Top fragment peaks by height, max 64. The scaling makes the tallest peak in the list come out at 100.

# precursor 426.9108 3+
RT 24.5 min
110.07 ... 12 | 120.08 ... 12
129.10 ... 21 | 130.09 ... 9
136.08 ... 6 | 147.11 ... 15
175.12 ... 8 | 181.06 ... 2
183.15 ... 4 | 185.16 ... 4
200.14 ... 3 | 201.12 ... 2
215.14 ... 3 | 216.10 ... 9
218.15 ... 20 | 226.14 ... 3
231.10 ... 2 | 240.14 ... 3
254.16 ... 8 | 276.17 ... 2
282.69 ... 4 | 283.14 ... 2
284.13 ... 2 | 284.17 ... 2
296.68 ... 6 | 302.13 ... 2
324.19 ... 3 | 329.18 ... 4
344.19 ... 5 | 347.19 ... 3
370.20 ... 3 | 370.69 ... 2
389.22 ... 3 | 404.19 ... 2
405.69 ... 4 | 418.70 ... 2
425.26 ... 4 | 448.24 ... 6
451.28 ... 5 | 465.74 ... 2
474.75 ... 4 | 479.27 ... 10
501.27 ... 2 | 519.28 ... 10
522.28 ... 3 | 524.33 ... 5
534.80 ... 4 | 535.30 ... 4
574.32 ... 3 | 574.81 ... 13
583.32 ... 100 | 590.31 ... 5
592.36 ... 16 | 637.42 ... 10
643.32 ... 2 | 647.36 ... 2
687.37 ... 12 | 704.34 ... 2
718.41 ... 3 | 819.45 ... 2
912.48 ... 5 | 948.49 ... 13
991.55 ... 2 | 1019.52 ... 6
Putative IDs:
1) IPRPQPAATEAK (confidence 99%)
Elemental formula: C56H95N17O17 | Mass error: +1.1 ppm | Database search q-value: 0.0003 | Source protein: La ribonucleoprotein 4 (Larp4, A0A8I6ABX4) | Species: Rattus norvegicus
Assigned peaks:
129.10 y1-H2O
130.09 y1-NH3
147.11 y1
175.12 b3-H2O++
183.15 a2
200.14 y2-H2O
201.12 y2-NH3
218.15 y2
231.10 int TE
254.16 int PR
296.68 b5++
302.13 int ATE
329.18 y3-H2O
344.19 y7++
347.19 y3
389.22 y11+++
448.24 y4
479.27 int PRPQ
501.27 y5-H2O
519.28 y5
522.28 b10-H2O++
534.80 y10++
535.30 y10++ isotope
574.32 y11-H2O++
574.81 y11-NH3++
583.32 y11++
590.31 y6
592.36 b5
647.36 int PRPQPA
687.37 y7
912.48 y9

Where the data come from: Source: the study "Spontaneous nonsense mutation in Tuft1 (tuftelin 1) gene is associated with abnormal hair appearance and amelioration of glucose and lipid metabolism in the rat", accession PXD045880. Sample source (organism): Rattus norvegicus. Liver powder solubilised in 1% SDS, reduced with TCEP, alkylated with MMTS, SP4 cleanup, Lys-C/trypsin digestion, C18 desalting; 50 cm C18 nanoLC, 120 min gradient, Orbitrap Exploris 480 DDA with FAIMS (-40/-60 V). Sample details: strain: BXH6 recombinant inbred; material: liver; genotype: wild type. Digestion was done with trypsin. Instrument = Orbitrap Exploris 480; fragmentation = HCD.